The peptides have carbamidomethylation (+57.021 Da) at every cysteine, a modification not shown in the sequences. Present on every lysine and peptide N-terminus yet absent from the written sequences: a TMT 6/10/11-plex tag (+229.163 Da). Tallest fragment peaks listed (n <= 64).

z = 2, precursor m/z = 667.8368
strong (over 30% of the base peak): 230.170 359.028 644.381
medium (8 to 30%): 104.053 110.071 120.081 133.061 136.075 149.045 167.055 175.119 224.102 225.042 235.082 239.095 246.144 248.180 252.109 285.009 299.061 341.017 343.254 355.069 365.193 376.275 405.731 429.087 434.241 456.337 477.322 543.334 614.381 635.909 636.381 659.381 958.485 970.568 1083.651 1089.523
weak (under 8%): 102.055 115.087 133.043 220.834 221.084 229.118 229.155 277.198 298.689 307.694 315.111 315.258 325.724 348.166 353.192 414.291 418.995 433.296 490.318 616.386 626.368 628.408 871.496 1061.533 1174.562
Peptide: IAETPCGMLN, 99%
Molecular formula: C53[13C]4H96N13[15N]O18S2
Share of listed intensity explained: 26%
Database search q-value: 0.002
Measured neutral mass: 1333.659 Da
Peptide ends: one end was not made by the enzyme
Order not shown by the fragments: P5-G7
Fragment ions: b4 (644.381) | whole tag (230.170) | b7 (958.485) | y1 (133.061) | immonium M (104.053) | y2 (246.144) | b1 (343.254) | b8 (1089.523) | b3 (543.334) | a1 (315.258) | y2-17 (229.118) | b4-18 (626.368) | a8 (1061.533) | immonium C(cam) (133.043) | a4 (616.386) | b2 (414.291) | immonium E (102.055)

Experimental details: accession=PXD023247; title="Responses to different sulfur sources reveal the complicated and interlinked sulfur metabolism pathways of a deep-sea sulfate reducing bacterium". The sample comes from Oceanidesulfovibrio marinus. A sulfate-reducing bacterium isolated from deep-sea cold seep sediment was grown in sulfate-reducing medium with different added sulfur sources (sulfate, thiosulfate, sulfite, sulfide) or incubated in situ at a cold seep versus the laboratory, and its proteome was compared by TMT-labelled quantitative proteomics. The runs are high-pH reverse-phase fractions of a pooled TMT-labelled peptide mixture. The sample: run type: fraction series; strain: CS1; material: cells. Digestion of the proteins employed trypsin. Recorded with HCD fragmentation (instrument: Q Exactive Plus).